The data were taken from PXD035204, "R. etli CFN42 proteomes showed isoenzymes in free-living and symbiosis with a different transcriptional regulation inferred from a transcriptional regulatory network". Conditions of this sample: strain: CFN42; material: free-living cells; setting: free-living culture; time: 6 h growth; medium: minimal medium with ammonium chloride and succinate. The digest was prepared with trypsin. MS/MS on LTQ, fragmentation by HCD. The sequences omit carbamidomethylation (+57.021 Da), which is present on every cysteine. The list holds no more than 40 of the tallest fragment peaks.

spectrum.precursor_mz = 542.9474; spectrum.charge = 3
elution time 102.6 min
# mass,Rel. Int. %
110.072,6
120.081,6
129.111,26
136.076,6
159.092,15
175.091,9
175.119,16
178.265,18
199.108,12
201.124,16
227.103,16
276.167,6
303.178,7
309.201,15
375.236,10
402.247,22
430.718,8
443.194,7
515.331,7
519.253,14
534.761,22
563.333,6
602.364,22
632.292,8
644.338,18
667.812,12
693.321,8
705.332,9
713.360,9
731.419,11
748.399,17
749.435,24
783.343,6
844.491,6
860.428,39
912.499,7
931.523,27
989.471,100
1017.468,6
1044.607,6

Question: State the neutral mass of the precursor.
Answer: 1625.820 Da. Working: subtract the proton mass 1.00728 from the m/z, then multiply by 3.

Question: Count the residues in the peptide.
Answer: Its length is 14 residues.

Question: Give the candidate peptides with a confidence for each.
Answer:
1. MAENHISLESIVQR - firm

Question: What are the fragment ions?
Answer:
| m/z | ion |
|---|---|
| 175.119 | y_1 +R |
| 303.178 | y_2 +Q |
| 402.247 | y_3 +V |
| 515.331 | y_4 +I |
| 602.364 | y_5 +S |
| 844.491 | y_7 +LE |
| 931.523 | y_8 +S |
| 1044.607 | y_9 +I |
| 748.399 | y_13^2 |
| 783.343 | b_7 |
| 175.091 | a_2 |
| 110.072 | imm. H |

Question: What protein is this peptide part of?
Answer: Homoserine dehydrogenase (thrA, Q2K917), residues 374 to 387.

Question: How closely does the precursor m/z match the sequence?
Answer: Against the calculated m/z of 542.9471, the error is +0.5 ppm.